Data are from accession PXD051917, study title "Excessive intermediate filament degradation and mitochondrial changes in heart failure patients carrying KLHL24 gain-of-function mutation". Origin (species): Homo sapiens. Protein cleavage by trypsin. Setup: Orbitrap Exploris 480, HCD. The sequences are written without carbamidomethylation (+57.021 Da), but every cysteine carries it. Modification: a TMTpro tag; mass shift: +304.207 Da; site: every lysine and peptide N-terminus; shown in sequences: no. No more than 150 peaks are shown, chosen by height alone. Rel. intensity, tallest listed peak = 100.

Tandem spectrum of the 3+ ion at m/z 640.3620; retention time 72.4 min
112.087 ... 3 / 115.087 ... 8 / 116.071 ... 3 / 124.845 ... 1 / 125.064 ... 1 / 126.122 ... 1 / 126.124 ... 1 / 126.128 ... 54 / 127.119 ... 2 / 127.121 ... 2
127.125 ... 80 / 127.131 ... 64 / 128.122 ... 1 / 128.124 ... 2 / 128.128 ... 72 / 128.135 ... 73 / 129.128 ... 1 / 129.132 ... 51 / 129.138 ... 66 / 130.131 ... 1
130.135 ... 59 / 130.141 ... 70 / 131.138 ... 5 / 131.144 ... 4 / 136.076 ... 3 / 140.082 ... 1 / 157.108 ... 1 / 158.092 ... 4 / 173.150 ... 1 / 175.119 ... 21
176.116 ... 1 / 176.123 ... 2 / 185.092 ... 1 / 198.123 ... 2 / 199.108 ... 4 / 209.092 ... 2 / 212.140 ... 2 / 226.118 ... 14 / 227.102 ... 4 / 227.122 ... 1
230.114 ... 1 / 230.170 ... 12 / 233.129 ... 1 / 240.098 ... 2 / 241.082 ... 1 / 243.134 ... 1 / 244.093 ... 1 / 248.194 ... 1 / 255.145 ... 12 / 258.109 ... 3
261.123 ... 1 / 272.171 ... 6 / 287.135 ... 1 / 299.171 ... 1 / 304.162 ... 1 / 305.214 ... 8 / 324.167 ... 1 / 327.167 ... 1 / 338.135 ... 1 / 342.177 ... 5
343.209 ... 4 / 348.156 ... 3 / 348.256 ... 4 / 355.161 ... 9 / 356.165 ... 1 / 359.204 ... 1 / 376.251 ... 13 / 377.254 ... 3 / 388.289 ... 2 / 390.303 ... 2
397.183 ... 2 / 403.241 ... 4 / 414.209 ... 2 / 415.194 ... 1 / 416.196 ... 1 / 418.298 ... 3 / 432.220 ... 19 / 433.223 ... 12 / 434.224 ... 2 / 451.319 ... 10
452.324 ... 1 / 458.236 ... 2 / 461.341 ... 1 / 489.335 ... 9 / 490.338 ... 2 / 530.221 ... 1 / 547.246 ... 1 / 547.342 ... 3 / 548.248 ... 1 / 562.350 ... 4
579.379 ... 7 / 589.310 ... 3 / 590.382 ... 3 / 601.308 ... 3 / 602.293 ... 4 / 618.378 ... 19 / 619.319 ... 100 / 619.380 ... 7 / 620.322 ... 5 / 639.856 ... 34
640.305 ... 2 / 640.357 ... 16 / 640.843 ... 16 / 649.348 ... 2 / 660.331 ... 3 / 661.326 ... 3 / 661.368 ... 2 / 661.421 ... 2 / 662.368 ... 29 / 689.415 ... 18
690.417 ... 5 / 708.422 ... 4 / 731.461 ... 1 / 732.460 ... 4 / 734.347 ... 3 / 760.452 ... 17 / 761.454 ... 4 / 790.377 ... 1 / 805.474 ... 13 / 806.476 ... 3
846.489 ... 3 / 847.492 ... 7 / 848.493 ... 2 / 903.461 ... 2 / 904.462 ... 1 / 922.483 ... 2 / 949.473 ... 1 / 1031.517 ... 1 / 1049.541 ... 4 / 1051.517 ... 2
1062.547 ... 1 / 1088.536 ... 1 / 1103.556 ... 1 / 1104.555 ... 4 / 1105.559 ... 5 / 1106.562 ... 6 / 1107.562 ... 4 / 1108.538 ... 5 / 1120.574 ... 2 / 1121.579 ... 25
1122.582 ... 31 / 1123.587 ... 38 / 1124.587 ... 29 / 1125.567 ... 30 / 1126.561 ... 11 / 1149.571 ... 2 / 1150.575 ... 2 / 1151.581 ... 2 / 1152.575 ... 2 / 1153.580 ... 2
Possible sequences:
  AIEAAPQEPEQK, probability 0.99
Theoretical neutral mass: 1918.0657 Da
Explained intensity: 54%
Backbone bonds with an ion: 9 of 11
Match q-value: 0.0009
Precursor neutral mass: 1918.064 Da
Order not shown by the fragments: P6-E8
Peak assignments: 451.319 y1, 579.379 y2, 708.422 y3, 805.474 y4, 403.241 y4++, 376.251 b1, 489.335 b2, 618.378 b3, 689.415 b4, 760.452 b5, 562.350 y2-NH3, 348.256 a1, 461.341 a2, 590.382 a3, 661.421 a4, 732.460 a5, 305.214 whole tag, 126.122 reporter ion, 126.124 reporter ion, 126.128 reporter ion, 127.119 reporter ion, 127.121 reporter ion, 127.125 reporter ion, 127.131 reporter ion, 128.122 reporter ion, 128.124 reporter ion, 128.128 reporter ion, 128.135 reporter ion, 129.128 reporter ion, 129.132 reporter ion, 129.138 reporter ion, 130.131 reporter ion, 130.135 reporter ion, 130.141 reporter ion, 131.138 reporter ion, 131.144 reporter ion, 377.254 b1 M+1, 452.324 y1 M+1, 490.338 b2 M+1, 619.380 b3 M+1, 690.417 b4 M+1, 761.454 b5 M+1, 806.476 y4 M+1
Another precursor seems to contribute: ALELDQER [z=2] - 175.119 y1, 304.162 y2, 432.220 y3, 547.246 y4, 660.331 y5, 731.461 b4, 846.489 b5